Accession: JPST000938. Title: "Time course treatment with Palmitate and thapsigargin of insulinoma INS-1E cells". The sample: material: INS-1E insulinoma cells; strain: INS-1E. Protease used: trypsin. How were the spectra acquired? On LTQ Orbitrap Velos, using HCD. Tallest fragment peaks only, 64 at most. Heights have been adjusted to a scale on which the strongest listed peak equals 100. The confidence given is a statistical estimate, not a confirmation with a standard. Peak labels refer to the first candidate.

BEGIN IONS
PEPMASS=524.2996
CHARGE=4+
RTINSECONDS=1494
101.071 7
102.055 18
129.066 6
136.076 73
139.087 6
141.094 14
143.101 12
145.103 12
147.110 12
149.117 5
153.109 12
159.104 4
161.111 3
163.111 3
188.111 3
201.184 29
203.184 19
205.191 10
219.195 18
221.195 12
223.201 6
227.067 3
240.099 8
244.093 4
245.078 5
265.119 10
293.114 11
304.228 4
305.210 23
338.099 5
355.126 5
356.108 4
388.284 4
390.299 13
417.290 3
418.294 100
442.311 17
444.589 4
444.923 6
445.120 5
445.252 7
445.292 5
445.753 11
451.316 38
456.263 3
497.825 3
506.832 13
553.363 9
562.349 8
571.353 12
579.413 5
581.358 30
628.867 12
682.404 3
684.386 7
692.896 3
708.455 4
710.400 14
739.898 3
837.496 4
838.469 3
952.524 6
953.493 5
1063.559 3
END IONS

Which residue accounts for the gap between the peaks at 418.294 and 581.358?
The gap is 163.064, which matches tyrosine (Y), residue mass 163.063.

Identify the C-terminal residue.
Lysine, K.

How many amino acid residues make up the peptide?
Length: 9 residues.

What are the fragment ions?
451.32 y1; 442.31 y2^2; 506.83 y3^2; 571.35 y4^2; 628.87 y5^2; 692.90 y6^2; 418.29 b1; 581.36 b2; 710.40 b3; 953.49 b5; 497.83 y3-H2O^2; 562.35 y4-H2O^2; 684.39 y6-NH3^2; 390.30 a1; 553.36 a2; 682.40 a3; 227.07 internal DE-H2O; 244.09 internal QD; 245.08 internal DE; 265.12 internal YE-CO; 293.11 internal YE; 101.07 imm(Q); 102.06 imm(E); 136.08 imm(Y); 305.21 cleaved tag

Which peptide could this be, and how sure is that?
(itraq8)-IYEQDEEK(itraq8)K(itraq8)
Confidence: very high

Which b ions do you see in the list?
b1, b2, b3 and b5.

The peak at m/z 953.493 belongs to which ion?
m/z 953.493 represents b5, namely the first 5 residues (IYEQD), charge 1+.

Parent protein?
Glyoxalase domain-containing protein 4 (Glod4, Q5I0D1, Rattus norvegicus), residues 163 to 171 (shared; other genes: 1).

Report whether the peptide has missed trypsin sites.
1 missed: after K8.